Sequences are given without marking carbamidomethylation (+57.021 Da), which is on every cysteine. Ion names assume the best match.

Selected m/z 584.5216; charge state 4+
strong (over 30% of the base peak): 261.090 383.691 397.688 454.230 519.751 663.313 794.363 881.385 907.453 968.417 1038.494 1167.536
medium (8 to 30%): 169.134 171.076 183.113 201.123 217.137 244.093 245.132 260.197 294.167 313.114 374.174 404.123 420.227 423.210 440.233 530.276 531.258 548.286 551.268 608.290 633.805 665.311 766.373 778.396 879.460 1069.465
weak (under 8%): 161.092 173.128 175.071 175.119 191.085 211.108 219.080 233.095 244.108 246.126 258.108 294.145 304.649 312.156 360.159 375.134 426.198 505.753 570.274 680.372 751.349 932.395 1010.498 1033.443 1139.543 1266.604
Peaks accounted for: 173.128 -> int VT-CO, 175.071 -> int SS, 183.113 -> int VT-H2O, 191.085 -> int SM-CO, 201.123 -> int VT, 217.137 -> int LM-CO, 219.080 -> int SM, 233.095 -> int ME-CO, 244.093 -> int DQ, 244.108 -> int GW, 245.132 -> int LM, 258.108 -> int EQ, 260.197 -> y2, 261.090 -> int ME, 294.167 -> b2, 304.649 -> b5++, 360.159 -> int MEV, 374.174 -> int LME, 375.134 -> int MDQ, 397.688 -> b6++, 404.123 -> int DQC, 420.227 -> y3, 423.210 -> b3, 454.230 -> b7++, 519.751 -> b8++, 530.276 -> y4-H2O, 531.258 -> y4-NH3, 548.286 -> y4, 551.268 -> b4, 608.290 -> b5, 633.805 -> b10++, 663.313 -> y5, 766.373 -> a6, 794.363 -> b6, 879.460 -> a7, 881.385 -> y7, 907.453 -> b7, 968.417 -> y8, 1010.498 -> a8, 1038.494 -> b8, 1069.465 -> y9, 1139.543 -> a9, 1167.536 -> b9, 1266.604 -> b10
Matches:
  RHEQGWLMEVTSSMDQCIK (prob. 99%)
Modifications: only the fixed ones
Mass error: +0.8 ppm
Backbone bonds with an ion: 15 of 18
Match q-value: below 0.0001
Neutral mass: 2334.057 Da
Residues whose order the peaks leave open: R1-H2, S13-M14, I18-K19

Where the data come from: The biological material was derived from Dicentrarchus labrax. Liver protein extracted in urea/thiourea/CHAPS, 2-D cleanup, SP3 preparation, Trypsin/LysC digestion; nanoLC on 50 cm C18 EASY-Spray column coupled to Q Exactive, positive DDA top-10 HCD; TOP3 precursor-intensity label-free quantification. Conditions of this sample: material: liver; time: 85 days of feeding. Peptides were produced with trypsin as the protease. The instrument in this experiment was Q Exactive.